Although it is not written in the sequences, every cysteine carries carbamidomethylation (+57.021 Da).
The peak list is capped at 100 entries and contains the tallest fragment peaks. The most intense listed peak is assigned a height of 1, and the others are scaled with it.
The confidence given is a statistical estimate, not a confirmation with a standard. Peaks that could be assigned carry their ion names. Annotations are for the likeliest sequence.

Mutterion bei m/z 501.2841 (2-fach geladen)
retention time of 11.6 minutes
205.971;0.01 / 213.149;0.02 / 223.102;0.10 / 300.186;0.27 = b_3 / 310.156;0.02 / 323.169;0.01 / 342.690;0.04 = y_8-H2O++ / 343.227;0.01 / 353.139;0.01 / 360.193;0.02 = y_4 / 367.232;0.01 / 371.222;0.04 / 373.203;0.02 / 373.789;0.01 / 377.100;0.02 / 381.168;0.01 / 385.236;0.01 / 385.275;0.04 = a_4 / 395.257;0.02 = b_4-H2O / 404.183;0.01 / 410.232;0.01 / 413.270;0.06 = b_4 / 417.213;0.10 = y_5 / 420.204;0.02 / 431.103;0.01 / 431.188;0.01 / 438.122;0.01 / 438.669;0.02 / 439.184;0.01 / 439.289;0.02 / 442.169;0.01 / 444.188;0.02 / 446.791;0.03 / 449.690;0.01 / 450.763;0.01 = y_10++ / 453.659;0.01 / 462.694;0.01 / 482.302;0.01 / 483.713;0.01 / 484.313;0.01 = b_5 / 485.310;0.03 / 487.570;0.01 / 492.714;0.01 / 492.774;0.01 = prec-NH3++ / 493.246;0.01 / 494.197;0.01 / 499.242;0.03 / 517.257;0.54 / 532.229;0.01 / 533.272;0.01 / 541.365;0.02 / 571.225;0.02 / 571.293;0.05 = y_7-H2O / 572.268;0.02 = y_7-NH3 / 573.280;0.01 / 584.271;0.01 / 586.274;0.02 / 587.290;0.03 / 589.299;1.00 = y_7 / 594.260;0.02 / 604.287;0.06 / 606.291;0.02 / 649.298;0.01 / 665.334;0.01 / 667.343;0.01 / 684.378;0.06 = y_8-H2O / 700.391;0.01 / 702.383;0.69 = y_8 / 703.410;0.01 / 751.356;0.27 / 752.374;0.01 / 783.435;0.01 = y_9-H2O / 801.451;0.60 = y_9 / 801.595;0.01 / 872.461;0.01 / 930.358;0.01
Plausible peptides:
#1 TVVIATGGAGR (prob. 99%)
Modified residues: none
Mass error: -12.9 ppm
Explained intensity: 62%

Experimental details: The proteins underwent trypsin digestion.